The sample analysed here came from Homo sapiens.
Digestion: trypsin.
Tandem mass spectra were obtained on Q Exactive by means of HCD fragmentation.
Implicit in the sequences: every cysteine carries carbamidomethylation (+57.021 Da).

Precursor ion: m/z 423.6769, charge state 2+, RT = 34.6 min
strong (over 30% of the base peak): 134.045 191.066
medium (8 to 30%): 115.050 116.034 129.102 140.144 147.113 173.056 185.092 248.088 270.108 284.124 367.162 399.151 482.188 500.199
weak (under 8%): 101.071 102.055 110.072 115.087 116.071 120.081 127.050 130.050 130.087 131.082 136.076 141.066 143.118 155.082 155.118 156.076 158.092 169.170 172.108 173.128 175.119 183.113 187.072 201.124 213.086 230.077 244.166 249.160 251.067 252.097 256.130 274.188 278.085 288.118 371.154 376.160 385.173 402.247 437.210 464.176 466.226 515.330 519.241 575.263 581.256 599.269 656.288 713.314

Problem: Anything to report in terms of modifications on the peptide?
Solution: Negative.

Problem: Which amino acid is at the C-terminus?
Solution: Residue: aspartate (D).

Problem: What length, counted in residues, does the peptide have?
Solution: Residue count: 9.

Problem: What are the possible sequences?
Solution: DPGETVGGD
How sure: firm

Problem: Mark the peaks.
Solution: {"134.045": "y1", "191.066": "y2", "284.124": "int PGE", "115.050": "int GG", "500.199": "b5", "482.188": "b5-H2O", "116.034": "y1-H2O", "248.088": "y3", "270.108": "b3", "173.056": "y2-H2O", "399.151": "b4", "185.092": "a2", "213.086": "b2", "155.082": "int PG", "385.173": "int PGET", "581.256": "b6-H2O", "599.269": "b6", "656.288": "b7", "201.124": "int TV", "173.128": "int TV-CO", "252.097": "b3-H2O", "230.077": "y3-H2O", "713.314": "b8", "187.072": "int GE", "371.154": "a4", "288.118": "int GET", "102.055": "Imm-E", "183.113": "int TV-H2O"}